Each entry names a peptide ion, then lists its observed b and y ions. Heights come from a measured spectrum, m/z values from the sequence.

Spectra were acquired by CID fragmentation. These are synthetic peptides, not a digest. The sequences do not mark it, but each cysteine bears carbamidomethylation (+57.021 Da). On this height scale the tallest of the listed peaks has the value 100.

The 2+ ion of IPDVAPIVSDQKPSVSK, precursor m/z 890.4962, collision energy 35
326.171:4 = b3, 425.239:5 = b4, 488.259:1 = y9 2+, 496.277:16 = b5, 517.298:24 = y5, 537.793:2 = y10 2+, 593.329:3 = b6, 594.335:2 = y11 2+, 632.351:1 = b12 2+, 642.862:13 = y12 2+
645.393:7 = y6, 678.380:19 = y13 2+, 680.877:1 = b13 2+, 706.413:7 = b7, 727.914:26 = y14 2+, 773.452:29 = y7, 785.428:22 = y15 2+, 805.482:15 = b8, 817.443:4 = b16 2+, 833.954:29 = y16 2+
975.511:26 = y9, 1007.541:31 = b10, 1074.579:14 = y10, 1135.599:4 = b11, 1187.663:3 = y11, 1263.694:14 = b12, 1284.716:100 = y12, 1355.753:19 = y13, 1360.747:1 = b13, 1454.821:2 = y14
1546.848:4 = b15, 1569.848:3 = y15

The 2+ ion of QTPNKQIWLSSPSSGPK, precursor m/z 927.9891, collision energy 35
572.304:20 = y6, 659.336:25 = y7, 746.368:45 = y8, 810.447:10 = b7, 813.436:100 = y15 2+, 859.452:30 = y9, 863.960:10 = y16 2+, 1045.531:65 = y10, 1109.610:10 = b9, 1158.615:30 = y11
1286.674:30 = y12, 1625.865:5 = y15

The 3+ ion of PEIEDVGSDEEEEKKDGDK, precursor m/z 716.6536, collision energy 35
227.103:14 = b2, 584.256:29 = b5, 661.291:100 = y11 2+, 704.807:43 = y12 2+, 827.378:29 = b8, 840.366:86 = y15 2+, 857.886:29 = b15 2+, 904.887:43 = y16 2+, 915.400:57 = b16 2+, 943.911:29 = b17 2+

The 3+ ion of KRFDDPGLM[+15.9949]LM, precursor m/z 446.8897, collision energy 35
150.058:9 = y1, 263.142:8 = y2, 331.666:6 = b5 2+, 410.178:1 = y3, 465.246:4 = b8 2+, 538.763:38 = b9 2+, 595.305:100 = b10 2+, 662.326:2 = b5, 677.336:2 = y6

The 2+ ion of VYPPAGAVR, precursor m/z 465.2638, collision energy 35
263.139:7 = b2, 334.198:100 = y7 2+, 457.245:1 = b4, 570.336:2 = y6, 667.389:18 = y7

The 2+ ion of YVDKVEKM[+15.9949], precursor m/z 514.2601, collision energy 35
166.053:16 = y1, 263.139:22 = b2, 294.148:16 = y2, 325.681:5 = y5 2+, 378.166:14 = b3, 383.194:32 = y6 2+, 423.191:14 = y3, 431.737:4 = b7 2+, 432.728:19 = y7 2+, 506.261:32 = b4
522.259:14 = y4, 605.329:20 = b5, 650.354:22 = y5, 734.372:24 = b6, 765.381:100 = y6, 862.467:32 = b7, 864.450:5 = y7

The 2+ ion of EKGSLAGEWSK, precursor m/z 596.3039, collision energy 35
420.224:21 = y3, 479.735:7 = b9 2+, 531.783:36 = y10 2+, 606.288:50 = y5, 677.325:57 = y6, 790.409:21 = y7, 877.441:7 = y8, 934.463:100 = y9

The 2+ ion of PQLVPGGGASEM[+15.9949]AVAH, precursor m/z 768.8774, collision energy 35
226.119:6 = b2, 339.203:22 = b3, 438.271:34 = b4, 550.245:3 = y12 2+, 599.780:1 = y13 2+, 760.329:4 = y7, 888.388:1 = y9, 945.409:3 = y10, 1002.431:2 = y11, 1099.484:100 = y12
1198.552:5 = y13, 1310.641:2 = b14, 1311.636:5 = y14, 1381.678:3 = b15

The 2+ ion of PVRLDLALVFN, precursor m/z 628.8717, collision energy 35
280.129:23 = y2, 353.230:3 = b3, 379.198:8 = y3, 383.235:3 = b7 2+, 439.777:38 = b8 2+, 466.314:2 = b4, 489.311:100 = b9 2+, 492.282:8 = y4, 562.845:51 = b10 2+, 563.319:20 = y5
581.341:7 = b5, 676.403:2 = y6, 694.425:8 = b6, 765.462:20 = b7, 878.546:66 = b8, 977.614:89 = b9, 1124.683:3 = b10

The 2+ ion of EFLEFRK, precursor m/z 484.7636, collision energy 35
277.118:25 = b2, 346.708:38 = y5 2+, 420.242:75 = y6 2+, 450.282:88 = y3, 579.325:100 = y4, 692.409:100 = y5, 822.414:25 = b6

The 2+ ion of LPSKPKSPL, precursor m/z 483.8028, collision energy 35
211.144:4 = b2, 229.155:17 = y2, 298.176:4 = b3, 316.187:7 = y3, 369.729:5 = b7 2+, 378.734:5 = y7 2+, 418.255:23 = b8 2+, 426.271:8 = b4, 427.261:100 = y8 2+, 523.324:2 = b5
541.334:17 = y5, 651.419:13 = b6, 669.429:4 = y6, 738.451:10 = b7, 756.461:16 = y7, 853.514:6 = y8

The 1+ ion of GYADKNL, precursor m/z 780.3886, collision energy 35
221.092:2 = b2, 292.129:8 = b3, 374.240:15 = y3, 407.156:39 = b4, 489.267:20 = y4, 535.251:39 = b5, 560.304:18 = y5, 649.294:100 = b6, 723.367:1 = y6